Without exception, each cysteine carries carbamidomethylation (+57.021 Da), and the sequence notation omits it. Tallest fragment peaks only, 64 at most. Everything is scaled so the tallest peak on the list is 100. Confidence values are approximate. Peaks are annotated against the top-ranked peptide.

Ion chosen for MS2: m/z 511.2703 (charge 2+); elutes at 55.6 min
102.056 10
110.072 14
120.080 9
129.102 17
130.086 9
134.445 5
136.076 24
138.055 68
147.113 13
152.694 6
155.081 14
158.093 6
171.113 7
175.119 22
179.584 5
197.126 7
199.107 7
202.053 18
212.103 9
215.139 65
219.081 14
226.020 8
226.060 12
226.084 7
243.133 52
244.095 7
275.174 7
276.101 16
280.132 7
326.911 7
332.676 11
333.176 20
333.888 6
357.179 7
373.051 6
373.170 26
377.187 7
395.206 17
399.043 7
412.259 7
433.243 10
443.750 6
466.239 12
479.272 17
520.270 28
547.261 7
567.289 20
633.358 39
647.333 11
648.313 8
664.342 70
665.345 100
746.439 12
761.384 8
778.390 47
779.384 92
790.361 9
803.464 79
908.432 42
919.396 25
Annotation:
129.102  y1-H2O+
130.086  y1-NH3+
147.113  y1+
155.081  b2-CH4SO+
212.103  b3-CH4SO+
219.081  b2+
275.174  y3+
276.101  b3+
433.243  y5+
479.272  precursor-CH4SO++
520.270  y6+
633.358  y7+
746.439  y8+
803.464  y9+
Candidates:
#1 AM(+15.99)GLLSSAGAK [very strong]
Molecular formula: C42H76N12O15S; Precursor error: -1.3 ppm; Protein's organism: Saccharomyces cerevisiae; Neutral mass: 1020.526 Da; Termini: one end was not made by the enzyme

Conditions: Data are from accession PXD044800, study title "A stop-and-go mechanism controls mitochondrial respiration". Sample from Saccharomyces cerevisiae. Protease used: trypsin. MS instrument: Orbitrap Exploris 480.